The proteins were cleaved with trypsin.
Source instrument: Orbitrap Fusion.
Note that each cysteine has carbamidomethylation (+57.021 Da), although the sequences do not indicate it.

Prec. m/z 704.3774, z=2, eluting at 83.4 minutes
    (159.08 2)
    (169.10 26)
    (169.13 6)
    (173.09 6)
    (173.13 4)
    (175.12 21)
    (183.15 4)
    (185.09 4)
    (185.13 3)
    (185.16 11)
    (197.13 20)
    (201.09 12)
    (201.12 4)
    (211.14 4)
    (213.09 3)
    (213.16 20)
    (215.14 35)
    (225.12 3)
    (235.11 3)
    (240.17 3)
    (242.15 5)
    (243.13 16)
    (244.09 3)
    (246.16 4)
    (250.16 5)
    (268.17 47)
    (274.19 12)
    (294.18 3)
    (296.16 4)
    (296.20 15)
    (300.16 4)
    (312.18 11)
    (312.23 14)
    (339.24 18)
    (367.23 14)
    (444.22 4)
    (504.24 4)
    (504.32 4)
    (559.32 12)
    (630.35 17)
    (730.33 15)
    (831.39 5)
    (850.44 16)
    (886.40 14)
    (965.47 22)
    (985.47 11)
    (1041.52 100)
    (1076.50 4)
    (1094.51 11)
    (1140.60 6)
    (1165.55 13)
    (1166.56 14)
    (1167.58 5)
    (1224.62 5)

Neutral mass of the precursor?
Multiplying (m/z − 1.00728) by 2 gives a neutral mass of 1406.740 Da.

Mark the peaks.
175.12 is y1+, 246.16 is y2+, 504.24 is y4+, 730.33 is y6+, 831.39 is y7+, 1041.52 is y9+, 1140.60 is y10+, 169.10 is b2+, 268.17 is b3+, 367.23 is b4+, 250.16 is b3-H2O+, 240.17 is a3+, 339.24 is a4+, 296.20 is internal-PVV

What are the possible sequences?
APVVPLTPEEEAR
Est. probability: 99%
Probable second peptide in the scan: ELAEDGYAGVEVR, charge 2, m/z 704.34; its peaks: 243.13 is b2+, 274.19 is y2+, 559.32 is y5+, 630.35 is y6+, 850.44 is y8+, 965.47 is y9+, 1094.51 is y10+